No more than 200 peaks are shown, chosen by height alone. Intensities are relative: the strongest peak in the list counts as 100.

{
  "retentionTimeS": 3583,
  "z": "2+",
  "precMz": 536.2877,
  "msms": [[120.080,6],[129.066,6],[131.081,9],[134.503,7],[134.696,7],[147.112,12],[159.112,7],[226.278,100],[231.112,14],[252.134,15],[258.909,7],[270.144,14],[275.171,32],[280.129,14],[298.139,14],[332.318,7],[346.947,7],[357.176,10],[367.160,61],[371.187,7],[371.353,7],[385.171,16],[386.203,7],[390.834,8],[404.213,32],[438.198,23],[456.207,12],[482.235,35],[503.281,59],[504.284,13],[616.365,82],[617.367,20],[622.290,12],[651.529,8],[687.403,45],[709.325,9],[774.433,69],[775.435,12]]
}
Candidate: (-18.01)-ESVSALVEGAK [likely]
Peak labels: GA internal at 129.066; y1 at 147.112; a3 at 270.144; y3 at 275.171; b3-18 at 280.129; b3 at 298.139; a4 at 357.176; b4-18 at 367.160; b4 at 385.171; y4-18 at 386.203; y4 at 404.213; b5-18 at 438.198; b5 at 456.207; y5 at 503.281; y5 iso1 at 504.284; y6 at 616.365; y6 iso1 at 617.367; y7 at 687.403; y8 at 774.433; y8 iso1 at 775.435

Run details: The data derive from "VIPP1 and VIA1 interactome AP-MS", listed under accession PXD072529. Species listed for the study: Synechocystis sp. PCC 6803 and Chlamydomonas reinhardtii. The study identifies interaction partners of the chloroplast protein VIA1 and the thylakoid remodelling factor VIPP1, using FLAG and anti-VIPP1 co-immunoprecipitation with mass spectrometry in Chlamydomonas reinhardtii under standard and high light, in wild type and via1 backgrounds, with bead-only or untagged controls. A FLAG IP of a tagged VIA1 ortholog in Synechocystis sp. PCC 6803 tests conservation. Protein digestion was performed with trypsin. Which fragmentation method? HCD.